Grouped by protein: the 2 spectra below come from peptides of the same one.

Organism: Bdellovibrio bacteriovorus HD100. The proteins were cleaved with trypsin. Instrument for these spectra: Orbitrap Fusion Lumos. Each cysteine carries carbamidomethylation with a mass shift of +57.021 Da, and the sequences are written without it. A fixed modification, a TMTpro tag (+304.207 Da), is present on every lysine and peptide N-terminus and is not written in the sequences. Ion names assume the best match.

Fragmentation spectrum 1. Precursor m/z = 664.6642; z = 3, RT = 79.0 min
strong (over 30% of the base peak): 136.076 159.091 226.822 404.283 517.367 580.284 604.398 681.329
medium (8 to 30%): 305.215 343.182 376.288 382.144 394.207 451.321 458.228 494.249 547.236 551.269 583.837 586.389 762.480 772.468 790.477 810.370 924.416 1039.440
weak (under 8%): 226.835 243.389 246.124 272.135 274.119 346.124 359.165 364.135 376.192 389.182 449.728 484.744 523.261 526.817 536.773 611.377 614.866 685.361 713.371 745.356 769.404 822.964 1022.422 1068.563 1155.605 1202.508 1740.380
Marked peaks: {"376.192": "y3 +SNR", "523.261": "y4 +F", "580.284": "y5 +G", "681.329": "y6 +T", "810.370": "y7 +E", "924.416": "y8 +N", "1039.440": "y9 +D", "1202.508": "y10 +Y", "404.283": "b1 +V", "517.367": "b2 +L", "604.398": "b3 +S", "790.477": "b4 +W", "1068.563": "b6 +YD", "272.135": "y2-NH3", "359.165": "y3-NH3", "1022.422": "y9-NH3", "586.389": "b3-H2O", "772.468": "b4-H2O", "376.288": "a1", "762.480": "a4", "246.124": "internal SW-CO", "274.119": "internal SW", "136.076": "immonium Y", "159.091": "immonium W", "305.215": "cleaved tag"}
Assignment: VLSWYDNETGFSNR (confidence 99%)

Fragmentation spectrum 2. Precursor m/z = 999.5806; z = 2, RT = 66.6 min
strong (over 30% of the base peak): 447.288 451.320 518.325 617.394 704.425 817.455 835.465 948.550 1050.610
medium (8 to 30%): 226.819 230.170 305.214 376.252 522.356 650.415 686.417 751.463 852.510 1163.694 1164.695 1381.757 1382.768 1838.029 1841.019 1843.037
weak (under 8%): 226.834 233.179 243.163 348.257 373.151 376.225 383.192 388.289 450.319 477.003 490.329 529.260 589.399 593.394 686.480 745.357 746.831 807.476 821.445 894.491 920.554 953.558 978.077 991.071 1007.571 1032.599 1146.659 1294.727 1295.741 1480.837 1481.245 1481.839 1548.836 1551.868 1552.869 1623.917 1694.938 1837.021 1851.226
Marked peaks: {"451.320": "y1 +K", "522.356": "y2 +A", "593.394": "y3 +A", "650.415": "y4 +G", "751.463": "y5 +T", "852.510": "y6 +T", "953.558": "y7 +T", "1050.610": "y8 +P", "1163.694": "y9 +I", "1294.727": "y10 +M", "1381.757": "y11 +S", "1480.837": "y12 +V", "1551.868": "y13 +A", "376.252": "b1 +A", "447.288": "b2 +A", "518.325": "b3 +A", "617.394": "b4 +V", "704.425": "b5 +S", "835.465": "b6 +M", "948.550": "b7 +I", "1146.659": "b9 +PT", "1032.599": "y8-H2O", "686.417": "b5-H2O", "817.455": "b6-H2O", "348.257": "a1", "490.329": "a3", "589.399": "a4", "807.476": "a6", "920.554": "a7", "991.071": "p-NH3++", "529.260": "internal PTTTGA", "305.214": "cleaved tag", "1164.695": "y9 isotope", "1295.741": "y10 isotope", "1481.839": "y12 isotope"}
Assignment: AAAVSMIPTTTGAAK (confidence 99%)

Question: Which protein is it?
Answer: Glyceraldehyde-3-phosphate dehydrogenase (gapdh, Q6MP20).

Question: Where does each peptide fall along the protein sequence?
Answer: AAAVSMIPTTTGAAK (200-214), VLSWYDNETGFSNR (309-322).

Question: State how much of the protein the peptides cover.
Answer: The peptides cover 29 of the 335 residues, i.e. 9%.